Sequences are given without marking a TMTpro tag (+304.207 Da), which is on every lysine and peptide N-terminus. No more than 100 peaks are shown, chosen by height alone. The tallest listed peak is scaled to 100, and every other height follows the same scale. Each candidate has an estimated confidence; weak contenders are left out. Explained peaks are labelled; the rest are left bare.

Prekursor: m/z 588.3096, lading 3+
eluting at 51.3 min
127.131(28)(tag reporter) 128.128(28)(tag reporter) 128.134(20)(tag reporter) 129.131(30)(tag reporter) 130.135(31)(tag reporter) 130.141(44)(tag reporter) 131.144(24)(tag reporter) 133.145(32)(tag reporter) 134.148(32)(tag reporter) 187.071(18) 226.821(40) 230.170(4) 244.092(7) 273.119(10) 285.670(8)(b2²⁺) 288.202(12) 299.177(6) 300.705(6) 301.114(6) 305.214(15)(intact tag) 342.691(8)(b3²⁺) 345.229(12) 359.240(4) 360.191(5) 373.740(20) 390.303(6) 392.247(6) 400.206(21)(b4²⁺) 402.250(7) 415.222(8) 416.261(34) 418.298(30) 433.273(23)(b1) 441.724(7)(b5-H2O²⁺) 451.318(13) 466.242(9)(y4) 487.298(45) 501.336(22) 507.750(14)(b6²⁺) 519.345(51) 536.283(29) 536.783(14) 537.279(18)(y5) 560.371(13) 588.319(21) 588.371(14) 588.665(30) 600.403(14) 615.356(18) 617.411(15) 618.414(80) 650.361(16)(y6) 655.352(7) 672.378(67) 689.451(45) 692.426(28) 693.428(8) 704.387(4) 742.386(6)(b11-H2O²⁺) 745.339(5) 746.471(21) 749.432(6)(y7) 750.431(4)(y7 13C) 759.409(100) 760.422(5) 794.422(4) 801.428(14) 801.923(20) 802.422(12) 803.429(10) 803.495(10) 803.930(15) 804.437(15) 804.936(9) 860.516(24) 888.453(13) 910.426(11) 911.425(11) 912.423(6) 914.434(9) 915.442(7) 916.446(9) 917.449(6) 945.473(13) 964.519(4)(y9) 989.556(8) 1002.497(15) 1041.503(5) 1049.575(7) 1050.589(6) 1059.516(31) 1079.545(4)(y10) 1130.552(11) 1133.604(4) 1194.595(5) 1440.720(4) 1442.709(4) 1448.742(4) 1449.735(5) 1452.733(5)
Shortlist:
- QHNDTNVLAFGSR, 90%
Mods: only the fixed ones; Chemical formula: C69[13C]7H120N22[15N]2O24; Share of listed intensity explained: 26%; Backbone bonds with an ion: 8 of 12; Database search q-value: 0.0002; Measured neutral mass: 1761.907 Da; Stretches of unproven order: T5-N6, F10-R13

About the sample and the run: The peptides come from proteins digested with trypsin. Instrument = Orbitrap Fusion Lumos.